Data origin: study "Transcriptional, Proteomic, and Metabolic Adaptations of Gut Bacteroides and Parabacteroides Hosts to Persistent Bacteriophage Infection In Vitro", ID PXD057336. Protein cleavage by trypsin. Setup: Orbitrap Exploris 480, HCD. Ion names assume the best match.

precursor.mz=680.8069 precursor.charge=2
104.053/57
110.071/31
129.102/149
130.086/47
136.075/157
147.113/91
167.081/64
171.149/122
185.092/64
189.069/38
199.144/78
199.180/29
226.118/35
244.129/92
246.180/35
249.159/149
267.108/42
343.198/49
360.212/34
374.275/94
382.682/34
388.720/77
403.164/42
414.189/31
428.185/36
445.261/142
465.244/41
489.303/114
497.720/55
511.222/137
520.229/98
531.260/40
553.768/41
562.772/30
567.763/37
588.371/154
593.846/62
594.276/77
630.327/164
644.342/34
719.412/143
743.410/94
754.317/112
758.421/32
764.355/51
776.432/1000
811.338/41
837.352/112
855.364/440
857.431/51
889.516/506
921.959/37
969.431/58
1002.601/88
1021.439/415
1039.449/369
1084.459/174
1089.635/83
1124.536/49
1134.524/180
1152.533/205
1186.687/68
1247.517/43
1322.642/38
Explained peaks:
147.11 y1 +K
969.43 y8
1084.46 y9 +D
1247.52 y10 +Y
129.10 y1-18
130.09 y1-17
249.16 a2
136.08 immonium Y
Leading candidate: LYDGDEC[Carbamidomethyl]FTIK
P(correct): 0.90
Modified residues: carbamidomethylation on C7; Precursor error: -1.8 ppm; Bond coverage: 4 of 10
Likely co-fragmented peptide: VVEHEC[Carbamidomethyl]TPSILGMVDKVK [z=3] - b2 199.14, y2 246.18, y3 374.28, b4 465.24, y4 489.30, y5 588.37, y6 719.41, b6 754.32, y7 776.43, b7 855.36, y8 889.52, y9 1002.60, b9 1039.45, y10 1089.64, b10 1152.53, y11 1186.69, b12 1322.64